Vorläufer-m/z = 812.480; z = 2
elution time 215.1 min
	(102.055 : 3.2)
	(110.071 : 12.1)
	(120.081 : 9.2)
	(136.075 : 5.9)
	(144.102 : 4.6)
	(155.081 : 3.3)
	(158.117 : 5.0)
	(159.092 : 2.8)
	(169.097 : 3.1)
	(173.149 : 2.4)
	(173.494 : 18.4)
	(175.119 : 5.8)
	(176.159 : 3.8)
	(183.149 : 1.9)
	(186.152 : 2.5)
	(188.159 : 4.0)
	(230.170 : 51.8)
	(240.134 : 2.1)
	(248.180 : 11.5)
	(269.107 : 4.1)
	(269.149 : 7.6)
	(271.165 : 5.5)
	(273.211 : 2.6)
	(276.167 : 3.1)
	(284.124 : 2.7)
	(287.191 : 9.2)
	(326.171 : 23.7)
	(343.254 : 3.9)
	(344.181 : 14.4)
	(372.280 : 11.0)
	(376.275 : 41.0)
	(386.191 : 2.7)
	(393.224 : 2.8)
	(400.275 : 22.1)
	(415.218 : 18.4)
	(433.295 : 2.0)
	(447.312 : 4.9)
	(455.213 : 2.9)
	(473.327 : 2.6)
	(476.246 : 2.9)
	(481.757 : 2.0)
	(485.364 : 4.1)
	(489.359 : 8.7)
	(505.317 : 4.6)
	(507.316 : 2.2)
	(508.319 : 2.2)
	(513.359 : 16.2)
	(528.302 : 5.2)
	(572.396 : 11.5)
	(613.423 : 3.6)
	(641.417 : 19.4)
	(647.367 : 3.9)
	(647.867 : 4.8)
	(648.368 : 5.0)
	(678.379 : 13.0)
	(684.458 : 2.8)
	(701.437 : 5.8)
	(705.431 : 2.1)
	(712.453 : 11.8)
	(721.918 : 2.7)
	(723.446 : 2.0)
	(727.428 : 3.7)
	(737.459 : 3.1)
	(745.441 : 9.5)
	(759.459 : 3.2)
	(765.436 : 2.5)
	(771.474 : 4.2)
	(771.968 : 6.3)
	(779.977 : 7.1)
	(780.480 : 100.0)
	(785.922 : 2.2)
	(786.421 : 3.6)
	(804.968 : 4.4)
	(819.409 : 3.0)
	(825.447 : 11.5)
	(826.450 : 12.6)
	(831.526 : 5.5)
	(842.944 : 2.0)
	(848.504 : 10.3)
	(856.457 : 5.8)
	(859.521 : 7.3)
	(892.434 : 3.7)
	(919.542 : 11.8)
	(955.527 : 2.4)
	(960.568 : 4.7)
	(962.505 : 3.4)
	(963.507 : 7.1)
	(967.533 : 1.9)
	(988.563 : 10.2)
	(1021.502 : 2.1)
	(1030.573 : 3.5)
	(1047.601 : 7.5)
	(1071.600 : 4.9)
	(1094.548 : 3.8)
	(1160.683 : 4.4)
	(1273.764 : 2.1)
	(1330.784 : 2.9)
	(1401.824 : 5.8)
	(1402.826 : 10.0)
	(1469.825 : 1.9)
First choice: (tmt)-GLLQAFEM(ox)LK(tmt)
Probability: 99%
Other contenders: none in contention
Modifications: a TMT 6/10/11-plex tag on the N-terminus, oxidation on M8 and a TMT 6/10/11-plex tag on K10; Calculated monoisotopic mass: 1622.9471 Da; Intensity explained: 52%; Backbone bonds with an ion: 9 of 9; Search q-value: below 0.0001; Observed mass: 1622.945 Da; Residues whose order the peaks leave open: none
Assignments: 376.275 = y1; 489.359 = y2; 765.436 = y4; 287.191 = b1; 400.275 = b2; 513.359 = b3; 641.417 = b4; 712.453 = b5; 859.521 = b6; 988.563 = b7; 572.396 = y3-CH4SO; 701.437 = y4-CH4SO; 848.504 = y5-CH4SO; 919.542 = y6-CH4SO; 1047.601 = y7-CH4SO; 1160.683 = y8-CH4SO; 1273.764 = y9-CH4SO; 1071.600 = b8-CH4SO; 372.280 = a2; 485.364 = a3; 613.423 = a4; 684.458 = a5; 831.526 = a6; 960.568 = a7; 780.480 = prec-CH4SO++; 102.055 = Imm-E; 120.081 = Imm-F; 230.170 = whole tag

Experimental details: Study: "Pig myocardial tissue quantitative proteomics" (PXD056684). In terms of species, the sample is from Sus scrofa domesticus. Conditions of this sample: strain: Large White; material: myocardial tissue. The protease used was trypsin. Acquired on Orbitrap Fusion with HCD.